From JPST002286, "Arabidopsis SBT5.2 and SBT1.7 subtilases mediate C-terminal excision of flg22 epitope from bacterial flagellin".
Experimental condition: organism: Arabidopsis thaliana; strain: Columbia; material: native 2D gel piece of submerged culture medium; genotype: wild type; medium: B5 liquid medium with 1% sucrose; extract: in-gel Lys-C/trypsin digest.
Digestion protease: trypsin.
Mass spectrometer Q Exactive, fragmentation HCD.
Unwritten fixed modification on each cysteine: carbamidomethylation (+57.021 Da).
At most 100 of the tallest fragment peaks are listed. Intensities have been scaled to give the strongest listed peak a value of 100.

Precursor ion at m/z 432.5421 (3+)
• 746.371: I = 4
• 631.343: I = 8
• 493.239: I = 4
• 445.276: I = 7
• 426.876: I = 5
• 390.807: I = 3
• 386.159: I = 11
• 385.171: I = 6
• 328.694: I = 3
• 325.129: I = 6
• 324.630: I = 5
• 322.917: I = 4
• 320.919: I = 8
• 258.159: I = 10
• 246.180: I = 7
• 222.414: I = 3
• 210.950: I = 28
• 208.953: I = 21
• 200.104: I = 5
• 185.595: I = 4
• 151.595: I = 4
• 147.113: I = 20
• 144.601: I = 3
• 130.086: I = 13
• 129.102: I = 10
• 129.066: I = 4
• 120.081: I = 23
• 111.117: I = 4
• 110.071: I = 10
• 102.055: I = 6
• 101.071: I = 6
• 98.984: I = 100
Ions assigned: 147.11 is y1, 246.18 is y2, 445.28 is y4, 631.34 is y6, 746.37 is y7, 129.10 is y1-18, 130.09 is y1-17, 385.17 is b3-18, 386.16 is b3-17, 324.63 is b5-17(2+), 101.07 is a1, 102.06 is immonium E, 110.07 is immonium H, 120.08 is immonium F
Rank 1: QHHFDGEAQVK
P(correct): 99%
Alternatives: nothing close
Modifications: none; Mass error: -0.8 ppm; Cleavages seen: 5 of 10; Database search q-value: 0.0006; Neutral mass: 1294.604 Da; Residues whose order the peaks leave open: Q1-F4, G6-E7, A8-Q9